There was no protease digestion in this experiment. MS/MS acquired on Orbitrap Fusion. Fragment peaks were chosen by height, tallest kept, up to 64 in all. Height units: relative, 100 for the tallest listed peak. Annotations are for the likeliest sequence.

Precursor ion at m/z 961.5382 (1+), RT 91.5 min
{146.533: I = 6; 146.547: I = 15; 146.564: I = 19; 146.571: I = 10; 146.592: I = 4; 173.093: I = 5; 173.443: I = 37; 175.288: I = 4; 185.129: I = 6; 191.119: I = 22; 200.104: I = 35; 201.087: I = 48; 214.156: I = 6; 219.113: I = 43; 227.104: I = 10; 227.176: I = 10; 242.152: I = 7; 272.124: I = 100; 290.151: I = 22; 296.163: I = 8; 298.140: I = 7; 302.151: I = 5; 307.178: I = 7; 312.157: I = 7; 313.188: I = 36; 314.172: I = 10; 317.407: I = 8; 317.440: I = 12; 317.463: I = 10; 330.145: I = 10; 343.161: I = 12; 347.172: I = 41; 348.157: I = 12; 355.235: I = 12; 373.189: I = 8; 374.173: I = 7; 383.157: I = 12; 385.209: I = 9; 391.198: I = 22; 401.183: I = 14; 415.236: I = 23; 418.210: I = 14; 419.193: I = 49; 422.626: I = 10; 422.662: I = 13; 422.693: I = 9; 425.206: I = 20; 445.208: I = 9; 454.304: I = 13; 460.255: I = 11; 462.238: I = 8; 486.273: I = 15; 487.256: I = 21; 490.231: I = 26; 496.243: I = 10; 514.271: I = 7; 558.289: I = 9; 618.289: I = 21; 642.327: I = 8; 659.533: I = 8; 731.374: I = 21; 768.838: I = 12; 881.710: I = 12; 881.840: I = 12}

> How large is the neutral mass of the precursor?
960.531 Da, obtained as 1 × (m/z − 1.00728).

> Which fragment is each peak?
b2 +AE = 201.087, b3 +A = 272.124, b4 +F = 419.193, b5 +A = 490.231, b6 +Q = 618.289, b7 +L = 731.374, y4-H2O = 454.304, b4-H2O = 401.183, a2 = 173.093, a4 = 391.198, a5 = 462.238, AFA internal = 290.151, AQL internal = 313.188, EAF-H2O internal = 330.145, FAQ internal = 347.172, EAF internal = 348.157, QLL internal = 355.235, AFAQ internal = 418.210, FAQL internal = 460.255

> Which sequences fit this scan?
AEAFAQLLV (confident, 99%)

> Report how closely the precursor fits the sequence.
Theoretical m/z = 961.5353, thus error = +3.0 ppm.

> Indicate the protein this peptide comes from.
Basement membrane-specific heparan sulfate proteoglycan core protein (HSPG2, P98160), residues 3374 to 3382.

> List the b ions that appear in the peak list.
b2, b3, b4, b5, b6 and b7.